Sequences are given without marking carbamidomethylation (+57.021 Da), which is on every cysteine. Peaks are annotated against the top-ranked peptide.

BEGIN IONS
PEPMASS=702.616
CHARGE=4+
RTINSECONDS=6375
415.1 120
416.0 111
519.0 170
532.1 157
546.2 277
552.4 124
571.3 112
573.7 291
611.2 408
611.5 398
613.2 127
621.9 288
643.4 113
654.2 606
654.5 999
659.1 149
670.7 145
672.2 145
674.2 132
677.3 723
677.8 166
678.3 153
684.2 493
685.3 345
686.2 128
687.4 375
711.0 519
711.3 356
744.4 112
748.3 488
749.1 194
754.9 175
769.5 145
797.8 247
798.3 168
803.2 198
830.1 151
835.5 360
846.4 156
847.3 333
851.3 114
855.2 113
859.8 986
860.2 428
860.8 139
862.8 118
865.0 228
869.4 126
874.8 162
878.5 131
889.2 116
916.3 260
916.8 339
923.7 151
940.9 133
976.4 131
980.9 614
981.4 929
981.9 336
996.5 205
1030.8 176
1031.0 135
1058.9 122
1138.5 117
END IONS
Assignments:
mz,ion
546.2,y4+
677.3,y5+ +M
748.3,y6+ +A
847.3,y7+ +V
976.4,y8+ +E
859.8,b16++
916.8,b17++ +L
611.5,b17+++
981.4,b18++ +E
654.5,b18+++
1030.8,b19++ +V
687.4,b19+++
711.0,b20+++ +A
835.5,b23+++ +MEL
754.9,b14++ or b21+++
749.1,y6+ isotope
Call: TTHEVLGELGIKDDPLLEVAMELER
Reliability: 0.99
Other possibilities: n/a
Chemical formula: C122H203N31O42S
Theoretical neutral mass: 2806.4423 Da
Intensity explained: 43%
Cleavages seen: 7 of 24
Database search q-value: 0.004
Precursor neutral mass: 2806.435 Da

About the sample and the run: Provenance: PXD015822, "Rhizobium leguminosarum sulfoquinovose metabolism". Sampled organism(s): Rhizobium cf. leguminosarum. The sample: material: whole cell lysate; treatment: sulfoquinovose. Proteolysis was carried out with trypsin. Instrument: LTQ Orbitrap Elite, CID. Fragment m/z values are accurate only to about 0.5.